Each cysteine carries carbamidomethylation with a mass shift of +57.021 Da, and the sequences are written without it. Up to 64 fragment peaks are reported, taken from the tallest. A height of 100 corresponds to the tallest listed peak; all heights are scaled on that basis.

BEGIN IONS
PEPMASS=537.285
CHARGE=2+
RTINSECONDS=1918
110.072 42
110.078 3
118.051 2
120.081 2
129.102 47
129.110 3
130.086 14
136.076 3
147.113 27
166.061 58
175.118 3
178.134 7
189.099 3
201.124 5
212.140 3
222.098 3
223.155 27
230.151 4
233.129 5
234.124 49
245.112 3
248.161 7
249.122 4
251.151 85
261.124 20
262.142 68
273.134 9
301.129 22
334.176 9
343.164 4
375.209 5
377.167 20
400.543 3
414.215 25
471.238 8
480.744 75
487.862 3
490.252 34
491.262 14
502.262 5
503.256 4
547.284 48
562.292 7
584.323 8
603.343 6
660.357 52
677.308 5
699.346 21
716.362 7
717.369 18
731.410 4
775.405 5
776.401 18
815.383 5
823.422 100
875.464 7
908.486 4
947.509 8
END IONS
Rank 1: IHYGILDDK [almost certain]
Modified residues: none
Elemental formula: C49H76N12O15
Calculated monoisotopic mass: 1072.5553 Da
Assigned peaks: 147.11 is y_1; 262.14 is y_2; 377.17 is y_3; 490.25 is y_4; 603.34 is y_5; 660.36 is y_6; 823.42 is y_7; 480.74 is y_8 2+; 251.15 is b_2; 414.22 is b_3; 471.24 is b_4; 584.32 is b_5; 129.10 is y_1-H2O; 130.09 is y_1-NH3; 245.11 is y_2-NH3; 223.16 is a_2; 273.13 is int HY-CO; 301.13 is int HY; 334.18 is int YGI; 110.07 is H immonium; 136.08 is Y immonium

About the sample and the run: The sample material stems from Homo sapiens. Note that fragmentation was by HCD.